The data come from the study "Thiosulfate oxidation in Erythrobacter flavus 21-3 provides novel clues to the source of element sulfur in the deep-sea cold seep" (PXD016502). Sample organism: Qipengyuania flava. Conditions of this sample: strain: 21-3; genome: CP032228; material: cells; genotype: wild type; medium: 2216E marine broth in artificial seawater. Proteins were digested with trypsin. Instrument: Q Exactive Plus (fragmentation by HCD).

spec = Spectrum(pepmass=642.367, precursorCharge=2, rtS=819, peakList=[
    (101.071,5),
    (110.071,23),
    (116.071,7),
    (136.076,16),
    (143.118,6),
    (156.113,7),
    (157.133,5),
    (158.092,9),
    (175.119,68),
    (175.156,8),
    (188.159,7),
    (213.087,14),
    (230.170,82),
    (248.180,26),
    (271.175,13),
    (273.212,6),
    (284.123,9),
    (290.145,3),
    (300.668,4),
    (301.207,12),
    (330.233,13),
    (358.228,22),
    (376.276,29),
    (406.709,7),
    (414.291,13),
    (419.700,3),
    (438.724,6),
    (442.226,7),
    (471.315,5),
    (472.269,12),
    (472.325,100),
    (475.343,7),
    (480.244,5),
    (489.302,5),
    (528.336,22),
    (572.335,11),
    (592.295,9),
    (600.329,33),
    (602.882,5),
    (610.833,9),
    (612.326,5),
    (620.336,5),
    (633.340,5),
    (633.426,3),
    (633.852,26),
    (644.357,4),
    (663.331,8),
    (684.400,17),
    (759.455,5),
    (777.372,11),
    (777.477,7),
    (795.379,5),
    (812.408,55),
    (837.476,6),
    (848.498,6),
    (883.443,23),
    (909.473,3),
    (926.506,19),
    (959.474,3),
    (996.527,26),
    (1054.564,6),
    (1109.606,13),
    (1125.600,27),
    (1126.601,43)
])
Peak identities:
| m/z | ion |
|---|---|
| 175.119 | y1 |
| 472.325 | y4 |
| 684.400 | y6 |
| 926.506 | y8 |
| 358.228 | b1 |
| 472.269 | b2 |
| 600.329 | b3 |
| 812.408 | b5 |
| 883.443 | b6 |
| 996.527 | b7 |
| 1109.606 | b8 |
| 158.092 | y1-NH3 |
| 271.175 | y2-NH3 |
| 909.473 | y8-NH3 |
| 795.379 | b5-NH3 |
| 330.233 | a1 |
| 572.335 | a3 |
| 633.852 | prec-NH3(2+) |
| 213.087 | internal PD |
| 284.123 | internal PDA |
| 101.071 | Q immonium |
| 230.170 | intact tag |
Possible sequences:
1. (tmt)-QNQPDALIR (secure, 99%)
Calculated monoisotopic mass: 1282.7196 Da
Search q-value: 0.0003
Source protein: Mechanosensitive ion channel protein MscS (D0Y83_01210, A0A5P6N7Y0)
Protein positions: 336-344
Species: Qipengyuania flava
Order taken from the database: P4-D5